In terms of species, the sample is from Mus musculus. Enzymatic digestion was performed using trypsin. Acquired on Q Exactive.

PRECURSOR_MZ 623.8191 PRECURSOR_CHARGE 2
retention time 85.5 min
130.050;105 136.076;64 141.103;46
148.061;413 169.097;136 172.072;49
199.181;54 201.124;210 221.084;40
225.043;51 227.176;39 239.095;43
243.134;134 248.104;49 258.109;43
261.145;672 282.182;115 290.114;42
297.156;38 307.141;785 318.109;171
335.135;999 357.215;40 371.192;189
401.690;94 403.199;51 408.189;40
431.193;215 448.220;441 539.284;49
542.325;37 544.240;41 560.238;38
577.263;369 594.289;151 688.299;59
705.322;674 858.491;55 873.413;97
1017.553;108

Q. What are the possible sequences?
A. (+57.02)-NYLEQPAILE
Probability correct: 0.85
Other candidates: none of these, probability 0.15

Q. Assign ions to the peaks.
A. b2 (335.135), a2 (307.141), b5 (705.322), y2 (261.145), b3 (448.220), y1 (148.061), b4 (577.263), b3-17 (431.193), int LEQ (371.192), b2-17 (318.109), int PA (169.097), y2-18 (243.134), int PAI (282.182), y1-18 (130.050), b7 (873.413), Imm-Y (136.076), b5-17 (688.299), int IL-28 (199.181), b1 (172.072), int PA-28 (141.103), int EQ (258.109), int IL (227.176), b4-17 (560.238), int QPA (297.156), y5 (542.325)

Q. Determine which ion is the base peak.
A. What appears at m/z 335.135 is b2, namely the first 2 residues (NY), charge 1+.

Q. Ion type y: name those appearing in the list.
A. y1, y2 and y5.